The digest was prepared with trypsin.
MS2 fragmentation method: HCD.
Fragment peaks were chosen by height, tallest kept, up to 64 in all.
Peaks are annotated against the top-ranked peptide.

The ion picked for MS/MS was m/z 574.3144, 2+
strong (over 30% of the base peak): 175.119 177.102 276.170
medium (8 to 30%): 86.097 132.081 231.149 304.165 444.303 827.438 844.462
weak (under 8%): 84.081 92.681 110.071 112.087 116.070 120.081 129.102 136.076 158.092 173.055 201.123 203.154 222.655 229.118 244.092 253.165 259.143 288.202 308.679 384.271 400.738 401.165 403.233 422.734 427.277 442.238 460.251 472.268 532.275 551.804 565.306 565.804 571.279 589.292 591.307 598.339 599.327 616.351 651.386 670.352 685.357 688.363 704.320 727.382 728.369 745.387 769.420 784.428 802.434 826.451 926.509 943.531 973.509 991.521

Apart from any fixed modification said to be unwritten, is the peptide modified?
Yes. Modification entry: carbamidomethylation on the N-terminus.

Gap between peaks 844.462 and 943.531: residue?
For a gap of 99.069, the match is valine (V), with residue mass 99.068.

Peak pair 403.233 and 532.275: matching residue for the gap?
The residue matching the gap of 129.042 is glutamate (E), residue mass 129.043.

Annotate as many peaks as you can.
L/I immonium at 86.097 | R-NH3 immonium at 112.087 | F immonium at 120.081 | y1-NH3 at 158.092 | int. GD at 173.055 | y1 at 175.119 | a1 at 177.102 | int. VE-CO at 201.123 | int. VE at 229.118 | a2 at 276.170 | b2 at 304.165 | y5++ at 308.679 | int. VEGD at 401.165 | b3 at 403.233 | y7++ at 422.734 | y3-NH3 at 427.277 | int. GDLR at 442.238 | y3 at 444.303 | y8++ at 472.268 | b4 at 532.275 | prec-H2O++ at 565.306 | prec-NH3++ at 565.804 | b5 at 589.292 | y5-H2O at 598.339 | y5-NH3 at 599.327 | y5 at 616.351 | b6 at 704.320 | y6-H2O at 727.382 | y6-NH3 at 728.369 | y6 at 745.387 | y7-H2O at 826.451 | y7-NH3 at 827.438 | y7 at 844.462 | y8-NH3 at 926.509 | y8 at 943.531 | b8 at 973.509

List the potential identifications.
(+57.02)-FVVEGDLRR
Assignment confidence: good

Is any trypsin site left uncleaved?
1 left uncut: after R8.